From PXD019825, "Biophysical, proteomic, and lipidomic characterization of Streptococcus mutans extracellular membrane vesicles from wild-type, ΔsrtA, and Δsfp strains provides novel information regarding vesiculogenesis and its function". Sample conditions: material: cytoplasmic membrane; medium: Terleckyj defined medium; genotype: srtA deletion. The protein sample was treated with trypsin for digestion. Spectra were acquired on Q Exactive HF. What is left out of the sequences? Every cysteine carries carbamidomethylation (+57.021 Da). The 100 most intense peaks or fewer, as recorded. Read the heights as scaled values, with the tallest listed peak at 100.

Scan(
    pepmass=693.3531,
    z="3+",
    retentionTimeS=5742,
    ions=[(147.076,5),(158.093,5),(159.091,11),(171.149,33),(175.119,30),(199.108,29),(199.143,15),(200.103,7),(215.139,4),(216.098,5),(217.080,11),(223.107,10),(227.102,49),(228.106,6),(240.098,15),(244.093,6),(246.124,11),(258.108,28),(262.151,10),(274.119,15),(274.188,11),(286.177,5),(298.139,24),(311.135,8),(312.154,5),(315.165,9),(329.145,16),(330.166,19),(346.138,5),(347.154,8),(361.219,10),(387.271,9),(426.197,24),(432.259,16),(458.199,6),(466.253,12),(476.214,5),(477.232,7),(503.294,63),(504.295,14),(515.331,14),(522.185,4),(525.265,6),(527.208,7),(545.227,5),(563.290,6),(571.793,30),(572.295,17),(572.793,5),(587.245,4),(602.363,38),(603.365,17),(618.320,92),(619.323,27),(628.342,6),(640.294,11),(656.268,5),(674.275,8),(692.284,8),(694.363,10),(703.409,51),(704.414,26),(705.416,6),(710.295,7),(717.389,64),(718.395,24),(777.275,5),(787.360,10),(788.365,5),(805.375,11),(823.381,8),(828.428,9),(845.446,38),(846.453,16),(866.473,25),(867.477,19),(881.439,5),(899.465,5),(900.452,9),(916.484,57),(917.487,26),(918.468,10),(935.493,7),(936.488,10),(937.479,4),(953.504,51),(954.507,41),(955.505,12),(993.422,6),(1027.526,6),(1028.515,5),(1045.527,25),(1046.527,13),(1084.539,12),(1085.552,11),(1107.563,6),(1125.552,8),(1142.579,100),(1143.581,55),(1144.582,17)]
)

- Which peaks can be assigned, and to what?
  147.076 a2 | 158.093 y1-NH3 | 175.119 y1 | 199.108 int(PE-CO) | 200.103 int(AQ) | 217.080 int(SE) | 227.102 int(PE) | 228.106 int(PE) iso1 | 258.108 b3-H2O | 262.151 y2 | 298.139 int(PEA) | 312.154 int(SEL-H2O) | 329.145 b4-H2O | 330.166 int(SEL) | 347.154 b4 | 361.219 y3 | 426.197 int(PEAQ) | 432.259 y4 | 476.214 b5-H2O | 477.232 int(FSEL) | 503.294 y5 | 504.295 y5 iso1 | 525.265 int(PEAQV) | 571.793 y11(2+) | 572.295 y11(2+) iso1 | 572.793 y11(2+) iso2 | 618.320 y6 | 619.323 y6 iso1 | 640.294 int(PEAQVD) | 710.295 b7 | 717.389 y7 | 718.395 y7 iso1 | 805.375 b8-H2O | 823.381 b8 | 828.428 y8-NH3 | 845.446 y8 | 846.453 y8 iso1 | 899.465 y9-NH3 | 916.484 y9 | 917.487 y9 iso1 | 1045.527 y10 | 1046.527 y10 iso1 | 1125.552 y11-NH3 | 1142.579 y11 | 1143.581 y11 iso1 | 1144.582 y11 iso2

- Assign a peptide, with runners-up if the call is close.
  SSTAFSELLPEAQVDAAVSR - high
Likely interfering peptide: VVSWYDNEMSYTSQLVR (3+), giving 199.143 b2 | 274.188 y2 | 286.177 b3 | 387.271 y3 | 515.331 y4 | 602.363 y5 | 703.409 y6 | 866.473 y7 | 953.504 y8 | 1084.539 y9